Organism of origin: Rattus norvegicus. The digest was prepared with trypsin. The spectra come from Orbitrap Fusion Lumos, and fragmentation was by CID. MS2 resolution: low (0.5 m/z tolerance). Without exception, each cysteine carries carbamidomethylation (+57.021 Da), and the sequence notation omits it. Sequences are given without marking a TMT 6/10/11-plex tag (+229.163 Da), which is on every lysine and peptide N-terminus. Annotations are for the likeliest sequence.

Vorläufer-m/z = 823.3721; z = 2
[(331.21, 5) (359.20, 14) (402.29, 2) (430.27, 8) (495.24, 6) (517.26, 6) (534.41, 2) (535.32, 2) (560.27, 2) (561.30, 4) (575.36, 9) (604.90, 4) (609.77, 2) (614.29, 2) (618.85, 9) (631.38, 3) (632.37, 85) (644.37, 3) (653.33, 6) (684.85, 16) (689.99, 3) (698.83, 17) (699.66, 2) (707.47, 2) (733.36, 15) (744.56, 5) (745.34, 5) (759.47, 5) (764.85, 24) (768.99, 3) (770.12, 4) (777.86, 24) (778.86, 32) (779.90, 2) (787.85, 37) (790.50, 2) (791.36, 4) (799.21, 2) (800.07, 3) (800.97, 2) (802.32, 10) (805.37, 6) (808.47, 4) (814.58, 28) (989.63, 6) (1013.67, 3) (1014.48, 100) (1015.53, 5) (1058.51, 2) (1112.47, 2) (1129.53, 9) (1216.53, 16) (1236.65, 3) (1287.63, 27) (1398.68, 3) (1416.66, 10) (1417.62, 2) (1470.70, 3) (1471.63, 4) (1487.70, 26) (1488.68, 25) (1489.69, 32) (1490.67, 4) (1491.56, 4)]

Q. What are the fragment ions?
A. 1014.48 (y6); 1129.53 (y7 +D); 1216.53 (y8 +S); 1287.63 (y9 +A); 644.37 (y9^2); 359.20 (b1 +E); 430.27 (b2 +A); 517.26 (b3 +S); 632.37 (b4 +D); 989.63 (b5 +K); 575.36 (b6^2 +C); 1236.65 (b7 +S); 618.85 (b7^2); 698.83 (b8^2 +C); 778.86 (b9^2 +C); 1112.47 (y7-NH3); 614.29 (b4-H2O); 331.21 (a1); 402.29 (a2); 814.58 (precursor-H2O^2); 1015.53 (y6 13C)

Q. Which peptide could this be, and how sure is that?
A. EASDKCSCCA
Est. probability: 0.99
Alternative assignments: none

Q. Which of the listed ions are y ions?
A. y6, y7, y8 and y9.

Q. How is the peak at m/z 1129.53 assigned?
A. m/z 1129.53: y7, the last 7 residues (DKCSCCA), charge 1+.

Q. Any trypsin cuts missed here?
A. 1, namely after K5.

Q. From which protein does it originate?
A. Metallothionein-2 (Mt2, P04355), residues 52 to 61.